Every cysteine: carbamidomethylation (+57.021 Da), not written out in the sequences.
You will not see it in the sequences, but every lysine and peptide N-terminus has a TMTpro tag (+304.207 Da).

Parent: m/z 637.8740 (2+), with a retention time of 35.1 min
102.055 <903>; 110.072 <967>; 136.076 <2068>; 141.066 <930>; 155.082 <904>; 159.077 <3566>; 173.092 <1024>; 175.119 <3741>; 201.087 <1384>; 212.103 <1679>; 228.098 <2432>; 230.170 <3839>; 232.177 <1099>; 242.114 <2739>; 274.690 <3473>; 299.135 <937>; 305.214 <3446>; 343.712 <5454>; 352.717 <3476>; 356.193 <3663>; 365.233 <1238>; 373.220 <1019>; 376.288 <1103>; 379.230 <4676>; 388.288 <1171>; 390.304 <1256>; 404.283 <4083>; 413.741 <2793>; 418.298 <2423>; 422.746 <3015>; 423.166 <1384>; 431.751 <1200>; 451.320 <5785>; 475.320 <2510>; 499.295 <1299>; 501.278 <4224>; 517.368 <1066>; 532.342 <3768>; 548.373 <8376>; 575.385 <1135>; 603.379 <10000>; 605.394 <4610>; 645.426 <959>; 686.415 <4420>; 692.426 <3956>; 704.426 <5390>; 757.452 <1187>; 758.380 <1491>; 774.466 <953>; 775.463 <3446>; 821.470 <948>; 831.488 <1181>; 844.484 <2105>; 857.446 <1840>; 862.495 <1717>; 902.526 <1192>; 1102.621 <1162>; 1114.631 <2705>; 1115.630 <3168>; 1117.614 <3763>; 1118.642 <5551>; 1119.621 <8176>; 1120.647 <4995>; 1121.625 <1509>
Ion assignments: 102.055 immonium E, 175.119 y1, 305.214 tag ion, 356.193 y3-NH3, 373.220 y3, 390.304 a1, 418.298 b1, 501.278 y5, 517.368 b2, 645.426 b4, 758.380 y8, 774.466 b5, 831.488 b6, 857.446 y9, 902.526 b7
Possible identities:
1) LVGAEGAPTR (confidence 0.90)
Elemental formula: C49[13C]7H96N14[15N]2O17
Monoisotopic mass: 1273.7315 Da
Explained intensity: 17%
Residues the ladder does not order: G3-A4, P8-T9
Another precursor seems to contribute: VAGATASASAESGPK [z=3] - 451.320 y1, 475.320 b2, 532.342 b3, 548.373 y2, 603.379 b4, 605.394 y3, 692.426 y4, 704.426 b5, 775.463 b6, 821.470 y5, 862.495 b7

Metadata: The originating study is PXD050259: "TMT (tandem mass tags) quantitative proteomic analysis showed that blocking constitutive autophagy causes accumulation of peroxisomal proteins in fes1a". Organism: Arabidopsis thaliana. Experimental condition: material: seedlings; medium: MS solid medium. Protein cleavage by trypsin. Instrument: Q Exactive HF; fragmentation: HCD.